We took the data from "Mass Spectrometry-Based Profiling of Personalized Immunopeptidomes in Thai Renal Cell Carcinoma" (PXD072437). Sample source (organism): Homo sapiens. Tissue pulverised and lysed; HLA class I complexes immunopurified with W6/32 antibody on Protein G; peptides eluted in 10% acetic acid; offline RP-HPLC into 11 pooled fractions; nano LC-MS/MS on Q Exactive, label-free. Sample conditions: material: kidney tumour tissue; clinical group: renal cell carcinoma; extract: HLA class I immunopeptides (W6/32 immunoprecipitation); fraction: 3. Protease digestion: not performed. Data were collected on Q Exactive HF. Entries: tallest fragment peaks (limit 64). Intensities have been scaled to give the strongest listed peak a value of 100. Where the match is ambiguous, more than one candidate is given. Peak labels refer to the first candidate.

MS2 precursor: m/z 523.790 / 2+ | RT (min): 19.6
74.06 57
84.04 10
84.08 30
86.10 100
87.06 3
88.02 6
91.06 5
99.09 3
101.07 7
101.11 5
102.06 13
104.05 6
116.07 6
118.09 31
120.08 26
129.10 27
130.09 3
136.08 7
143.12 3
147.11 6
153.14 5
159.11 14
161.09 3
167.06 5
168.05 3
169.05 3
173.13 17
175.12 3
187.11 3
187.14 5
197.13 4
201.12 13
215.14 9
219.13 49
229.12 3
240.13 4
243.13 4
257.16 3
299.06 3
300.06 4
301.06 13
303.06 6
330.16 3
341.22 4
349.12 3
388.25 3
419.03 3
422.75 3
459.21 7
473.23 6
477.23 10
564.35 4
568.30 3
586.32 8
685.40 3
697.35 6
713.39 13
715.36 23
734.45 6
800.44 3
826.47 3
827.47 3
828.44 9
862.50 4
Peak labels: {"74.06": "imm T", "84.04": "imm E-H2O", "84.08": "imm K-NH3", "86.10": "imm L/I", "101.07": "imm Q", "101.11": "a1", "102.06": "imm E", "118.09": "y1", "201.12": "y2-H2O", "219.13": "y2", "240.13": "b2-NH3", "257.16": "b2", "330.16": "int(TDL)", "459.21": "int(TDLE)", "473.23": "b4", "568.30": "b5-H2O", "586.32": "b5", "697.35": "b6-H2O", "715.36": "b6", "828.44": "b7"}
Assignment: KQTDLEITV
Estimated probability: 0.99
Formula: C45H79N11O17
Calculated mass: 1045.5655 Da
Intensity explained: 59%
Backbone bonds with an ion: 6 of 8
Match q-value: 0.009
Neutral mass: 1045.565 Da